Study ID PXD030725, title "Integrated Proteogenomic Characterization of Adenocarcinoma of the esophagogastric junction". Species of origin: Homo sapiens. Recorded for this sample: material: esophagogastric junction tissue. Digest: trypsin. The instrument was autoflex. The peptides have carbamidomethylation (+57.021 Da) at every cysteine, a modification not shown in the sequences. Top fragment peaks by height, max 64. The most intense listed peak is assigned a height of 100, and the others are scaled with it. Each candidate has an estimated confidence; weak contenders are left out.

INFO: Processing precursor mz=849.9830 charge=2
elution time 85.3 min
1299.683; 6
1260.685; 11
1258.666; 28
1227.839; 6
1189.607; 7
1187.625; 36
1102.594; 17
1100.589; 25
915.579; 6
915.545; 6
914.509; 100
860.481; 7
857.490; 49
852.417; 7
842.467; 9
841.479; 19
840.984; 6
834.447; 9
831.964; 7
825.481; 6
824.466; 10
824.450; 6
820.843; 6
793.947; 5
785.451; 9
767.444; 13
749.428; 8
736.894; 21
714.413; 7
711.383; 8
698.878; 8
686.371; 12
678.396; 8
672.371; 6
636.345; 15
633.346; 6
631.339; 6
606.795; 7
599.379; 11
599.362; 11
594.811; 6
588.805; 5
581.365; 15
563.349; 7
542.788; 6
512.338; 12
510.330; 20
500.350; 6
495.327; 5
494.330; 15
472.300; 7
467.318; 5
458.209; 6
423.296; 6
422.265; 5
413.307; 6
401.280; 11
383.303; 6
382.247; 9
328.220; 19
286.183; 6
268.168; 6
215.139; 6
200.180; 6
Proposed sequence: LLTLASWGPEMVLLR
How sure: high
Elemental formula: C79H131N19O20S
Precursor mass error: -1.4 ppm
Matched intensity: 58%
Bonds covered: 9 of 14
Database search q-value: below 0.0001
Source protein: Lysosomal alpha-mannosidase (MAN2B1, O00754)
Location: 902-916
Taxon: Homo sapiens
Measured neutral mass: 1697.951 Da
Specificity: one end was not made by the enzyme
Order not fixed by the main ion series: P9-M11, L13-R15
Explained peaks: 914.509 -> y8 | 857.490 -> y7 | 1187.625 -> y10 | 1258.666 -> y11 | 1100.589 -> y9 | 736.894 -> y13++ | 328.220 -> b3 | 841.479 -> parent-NH3++ | 494.330 -> b5-H2O | 581.365 -> b6-H2O | 767.444 -> b7-H2O | 512.338 -> b5 | 686.371 -> y12++ | 401.280 -> y3 | 599.379 -> b6 | 824.466 -> b8-H2O | 785.451 -> b7 | 842.467 -> b8 | 840.984 -> parent-H2O++ | 423.296 -> b4-H2O | 500.350 -> y4 | 215.139 -> int. LT